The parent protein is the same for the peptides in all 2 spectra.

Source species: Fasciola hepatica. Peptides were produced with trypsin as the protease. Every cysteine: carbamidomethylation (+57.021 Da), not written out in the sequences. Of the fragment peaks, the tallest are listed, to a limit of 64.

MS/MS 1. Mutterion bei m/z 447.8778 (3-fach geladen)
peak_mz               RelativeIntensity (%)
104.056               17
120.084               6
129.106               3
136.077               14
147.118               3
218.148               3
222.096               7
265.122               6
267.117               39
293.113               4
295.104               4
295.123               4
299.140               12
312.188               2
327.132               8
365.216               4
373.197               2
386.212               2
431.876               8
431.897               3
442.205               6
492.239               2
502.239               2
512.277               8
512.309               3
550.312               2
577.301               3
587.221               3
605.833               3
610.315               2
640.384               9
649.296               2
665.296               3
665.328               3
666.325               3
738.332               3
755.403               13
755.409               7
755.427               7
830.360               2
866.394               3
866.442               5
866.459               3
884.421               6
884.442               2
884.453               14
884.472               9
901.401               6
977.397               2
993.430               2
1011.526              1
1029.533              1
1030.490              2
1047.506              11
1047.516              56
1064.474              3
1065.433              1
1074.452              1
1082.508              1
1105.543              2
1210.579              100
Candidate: MYYEDKFFAK
Match confidence: confident
Labelled peaks: 120.084 imm(F); 136.077 imm(Y); 218.148 y2; 267.117 a2; 293.113 int YE; 299.140 int YY-CO; 327.132 int YY; 365.216 y3; 442.205 prec-NH3+++; 512.277 y4; 587.221 b4; 640.384 y5; 755.409 y6; 866.442 y7-H2O; 884.453 y7; 977.397 b7; 1030.490 y8-NH3; 1047.516 y8; 1210.579 y9

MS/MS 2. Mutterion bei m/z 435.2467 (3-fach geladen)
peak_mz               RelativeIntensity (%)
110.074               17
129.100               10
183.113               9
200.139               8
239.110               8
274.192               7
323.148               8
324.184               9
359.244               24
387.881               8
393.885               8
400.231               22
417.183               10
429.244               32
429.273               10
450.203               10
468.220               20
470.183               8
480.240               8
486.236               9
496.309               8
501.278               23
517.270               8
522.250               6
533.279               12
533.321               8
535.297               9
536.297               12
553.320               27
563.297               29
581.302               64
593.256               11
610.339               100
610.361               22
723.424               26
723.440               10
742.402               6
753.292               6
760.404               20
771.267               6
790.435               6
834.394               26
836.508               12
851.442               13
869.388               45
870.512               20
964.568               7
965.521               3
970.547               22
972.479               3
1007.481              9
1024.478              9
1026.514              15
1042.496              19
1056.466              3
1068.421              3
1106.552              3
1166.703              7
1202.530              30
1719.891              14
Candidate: HTTGALLGGHAIR
Match confidence: confident
Labelled peaks: 110.074 imm(H); 239.110 b2; 323.148 int GGHA; 359.244 y3; 429.244 prec-H2O+++; 450.203 b5-H2O; 468.220 b5; 496.309 y4; 533.321 y11++; 536.297 y5-NH3; 553.320 y5; 563.297 b6-H2O; 581.302 b6; 610.339 y6; 723.424 y7; 790.435 b9-H2O; 836.508 y8; 964.568 y10

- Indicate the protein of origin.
  Cathepsin B-like cysteine proteinase (D915_005958, A0A4E0S045).

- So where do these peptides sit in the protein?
  MYYEDKFFAK (229-238), HTTGALLGGHAIR (280-292).

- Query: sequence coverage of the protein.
  That is 23 of 343 residues, so 7%.